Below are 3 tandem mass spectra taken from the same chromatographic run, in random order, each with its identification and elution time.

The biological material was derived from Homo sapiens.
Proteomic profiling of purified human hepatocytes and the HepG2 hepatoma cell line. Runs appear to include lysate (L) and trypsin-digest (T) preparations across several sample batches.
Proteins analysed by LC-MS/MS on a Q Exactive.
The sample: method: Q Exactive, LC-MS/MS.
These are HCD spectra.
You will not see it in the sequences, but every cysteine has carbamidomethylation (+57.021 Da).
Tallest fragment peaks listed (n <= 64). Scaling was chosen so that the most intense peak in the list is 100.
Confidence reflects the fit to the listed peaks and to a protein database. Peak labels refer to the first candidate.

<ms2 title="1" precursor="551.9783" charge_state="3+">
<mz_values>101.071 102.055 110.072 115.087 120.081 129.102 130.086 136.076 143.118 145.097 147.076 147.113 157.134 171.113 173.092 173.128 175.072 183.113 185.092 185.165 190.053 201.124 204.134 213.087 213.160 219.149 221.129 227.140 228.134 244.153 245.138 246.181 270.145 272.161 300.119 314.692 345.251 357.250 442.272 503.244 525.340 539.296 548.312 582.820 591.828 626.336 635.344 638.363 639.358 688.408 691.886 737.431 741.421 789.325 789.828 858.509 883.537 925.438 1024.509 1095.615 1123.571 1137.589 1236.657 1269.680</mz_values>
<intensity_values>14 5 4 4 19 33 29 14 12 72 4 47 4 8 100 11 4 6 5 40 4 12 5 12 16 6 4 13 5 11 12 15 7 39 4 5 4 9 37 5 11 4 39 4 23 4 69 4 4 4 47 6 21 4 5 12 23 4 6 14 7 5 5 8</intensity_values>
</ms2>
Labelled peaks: {"y1+": 147.113, "y2+": 246.181, "y3+": 345.251, "y3++": 173.128, "y8+": 883.537, "y8++": 442.272, "y10+": 1095.615, "y10++": 548.312, "y11++": 591.828, "y12+": 1269.680, "y12++": 635.344, "y13++": 691.886, "y14++": 741.421, "b2+": 173.092, "b3+": 272.161, "y1-H2O+": 129.102, "y1-NH3+": 130.086, "y11-H2O++": 582.820, "y12-H2O++": 626.336, "a2+": 145.097, "int(AV-CO)": 143.118, "int(SS-CO)": 147.076, "int(AV)": 171.113, "int(SS)": 175.072, "int(IS-H2O)": 183.113, "int(SP)": 185.092, "int(VI-CO)": 185.165, "int(IS)": 201.124, "int(PD)": 213.087, "int(VI)": 213.160, "int(SPD)": 300.119, "int(PVRGE)": 539.296, "int(PVRGEV)": 638.363, "imm E": 102.055}
Peptide: TAVISSPDPVRGEVVK 99%
tR = 93.4 min

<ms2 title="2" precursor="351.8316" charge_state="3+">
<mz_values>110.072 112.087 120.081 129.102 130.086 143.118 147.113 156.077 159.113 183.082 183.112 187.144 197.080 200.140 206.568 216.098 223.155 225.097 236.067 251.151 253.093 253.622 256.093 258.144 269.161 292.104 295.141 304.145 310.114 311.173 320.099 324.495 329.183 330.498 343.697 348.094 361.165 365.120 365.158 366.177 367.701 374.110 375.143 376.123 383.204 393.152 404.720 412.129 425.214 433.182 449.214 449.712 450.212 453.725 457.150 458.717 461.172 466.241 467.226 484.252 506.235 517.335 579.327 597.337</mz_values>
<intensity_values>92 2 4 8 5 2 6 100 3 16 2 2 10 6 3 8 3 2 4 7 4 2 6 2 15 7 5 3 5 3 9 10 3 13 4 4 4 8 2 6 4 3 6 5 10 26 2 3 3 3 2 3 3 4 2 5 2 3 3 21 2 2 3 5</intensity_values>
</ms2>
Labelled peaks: {"y1+": 156.077, "y2+": 269.161, "y3+": 383.204, "y4+": 484.252, "y5+": 597.337, "y6++": 367.701, "y7++": 425.214, "y8++": 453.725, "b4+": 457.150, "b8++": 449.712, "y2-H2O+": 251.151, "y3-NH3+": 366.177, "y4-H2O+": 466.241, "y4-NH3+": 467.226, "y5-H2O+": 579.327, "b3-CH4SO+": 256.093, "b4-CH4SO+": 393.152, "b5-CH4SO+": 506.235, "precursor-CH4SO+++": 330.498, "int(TN)": 216.098, "int(DH-CO)": 225.097, "int(DH)": 253.093, "int(GDH)": 310.114, "int(LTN-H2O)": 311.173, "int(LTN)": 329.183, "imm H": 110.072, "b8++ isotope": 450.212}
Peptide: M[Oxidation]GDHLTNLH 99%
tR = 48.0 min

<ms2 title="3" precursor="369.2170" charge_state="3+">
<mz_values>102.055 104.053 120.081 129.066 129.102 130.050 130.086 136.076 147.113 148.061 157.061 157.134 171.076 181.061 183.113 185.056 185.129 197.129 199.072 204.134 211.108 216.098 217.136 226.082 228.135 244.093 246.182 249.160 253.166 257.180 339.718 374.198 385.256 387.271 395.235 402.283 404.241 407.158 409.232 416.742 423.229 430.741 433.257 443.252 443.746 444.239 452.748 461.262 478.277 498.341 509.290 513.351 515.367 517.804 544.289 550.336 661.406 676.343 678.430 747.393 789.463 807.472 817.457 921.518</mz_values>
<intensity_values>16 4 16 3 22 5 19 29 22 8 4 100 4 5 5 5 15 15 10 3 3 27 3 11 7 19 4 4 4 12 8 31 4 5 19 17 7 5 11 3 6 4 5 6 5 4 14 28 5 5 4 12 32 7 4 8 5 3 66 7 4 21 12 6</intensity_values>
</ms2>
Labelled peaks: {"y1+": 147.113, "y2+": 246.182, "y3+": 402.283, "y4+": 515.367, "y5+": 678.430, "y5++": 339.718, "y6+": 807.472, "y6++": 404.241, "y7+": 921.518, "y7++": 461.262, "y8++": 517.804, "b2+": 185.129, "y1-H2O+": 129.102, "y1-NH3+": 130.086, "y3-NH3+": 385.256, "y4-NH3+": 498.341, "y5-NH3+": 661.406, "y6-H2O+": 789.463, "y6-H2O++": 395.235, "y7-NH3++": 452.748, "y8-NH3++": 509.290, "a2+": 157.134, "int(NE-CO)": 216.098, "int(NE-H2O)": 226.082, "int(LN)": 228.135, "int(NE)": 244.093, "int(NEY)": 407.158, "int(YLR)": 433.257, "imm E": 102.055, "imm Y": 136.076}
Peptide: ALNEYLRVK 99%
tR = 88.3 min